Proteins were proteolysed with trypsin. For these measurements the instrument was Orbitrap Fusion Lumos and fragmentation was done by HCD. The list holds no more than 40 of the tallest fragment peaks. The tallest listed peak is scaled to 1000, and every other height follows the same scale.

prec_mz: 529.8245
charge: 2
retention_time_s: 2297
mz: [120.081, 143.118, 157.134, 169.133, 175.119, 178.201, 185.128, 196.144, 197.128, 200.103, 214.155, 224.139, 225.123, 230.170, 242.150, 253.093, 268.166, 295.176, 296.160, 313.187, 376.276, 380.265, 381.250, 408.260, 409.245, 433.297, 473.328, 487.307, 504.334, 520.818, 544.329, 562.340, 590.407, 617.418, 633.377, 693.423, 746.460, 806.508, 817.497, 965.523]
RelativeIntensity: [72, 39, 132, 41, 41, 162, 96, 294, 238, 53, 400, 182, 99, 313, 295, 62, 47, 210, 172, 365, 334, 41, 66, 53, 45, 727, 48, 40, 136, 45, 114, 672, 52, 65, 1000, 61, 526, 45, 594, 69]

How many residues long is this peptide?
Residue count: 7.

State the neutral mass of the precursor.
1057.634 Da, i.e. (m/z − 1.00728) × 2.

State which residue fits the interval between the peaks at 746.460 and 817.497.
The distance between the peaks is 71.037, which fits the residue mass of alanine (A), 71.037.

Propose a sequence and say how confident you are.
LQALQEK(+229.16)
Chance of being right: 0.85
Not ruled out: none of these (confidence 0.15)

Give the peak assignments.
internal AL-CO	157.134
internal AL	185.128
internal QA	200.103
a_2	214.155
b_2-H2O	224.139
b_2-NH3	225.123
tag ion	230.170
b_2	242.150
b_3-H2O	295.176
b_3-NH3	296.160
b_3	313.187
y_1	376.276
b_4-H2O	408.260
y_2-H2O	487.307
prec-H2O^2+	520.818
y_3	633.377
y_4	746.460
y_5	817.497

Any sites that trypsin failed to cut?
None present.